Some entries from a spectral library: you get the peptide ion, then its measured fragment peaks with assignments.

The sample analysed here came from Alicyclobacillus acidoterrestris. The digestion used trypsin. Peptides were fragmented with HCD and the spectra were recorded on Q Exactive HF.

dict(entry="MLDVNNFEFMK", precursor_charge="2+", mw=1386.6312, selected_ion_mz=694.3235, mzs=np.array([104.053, 110.071, 120.081, 129.102, 130.086, 136.062, 136.076, 143.118, 147.113, 149.787, 149.794, 149.800, 149.806, 149.813, 149.820, 149.827, 149.833, 149.839, 149.846, 159.091, 169.133, 170.092, 172.115, 173.128, 173.475, 173.484, 175.119, 185.165, 187.107, 201.123, 215.139, 217.137, 229.118, 243.134, 245.132, 275.139, 278.153, 303.134, 329.128, 360.158, 391.163, 406.208, 425.221, 466.208, 499.288, 505.205, 540.268, 554.265, 589.329, 590.258, 626.822, 701.334, 709.331, 815.370, 822.414, 912.397, 929.419, 943.548, 1028.491, 1042.615, 1126.498, 1143.515, 1143.657, 1256.596]), intensities=np.array([20, 12, 13, 14, 10, 23, 13, 8, 17, 5, 8, 13, 11, 38, 15, 16, 10, 6, 5, 5, 7, 8, 26, 12, 6, 8, 11, 6, 10, 10, 5, 100, 8, 5, 19, 10, 6, 8, 5, 33, 5, 7, 19, 7, 6, 5, 7, 9, 5, 5, 5, 11, 9, 15, 9, 6, 37, 14, 21, 6, 7, 58, 8, 15]), ion=["imm M", "", "imm F", "y1-H2O", "y1-NH3", "", "", "", "y1", "", "", "", "", "", "", "", "", "", "", "", "", "", "", "", "", "", "", "", "", "internal LD-CO", "", "a2", "internal LD", "", "b2", "", "y2", "", "", "b3", "internal NFE", "", "y3", "", "", "internal NNFE", "", "y4", "", "", "", "y5", "", "y6", "", "y7-NH3", "y7", "", "y8", "", "y9-NH3", "y9", "", "y10"])
Estimated probability: 99%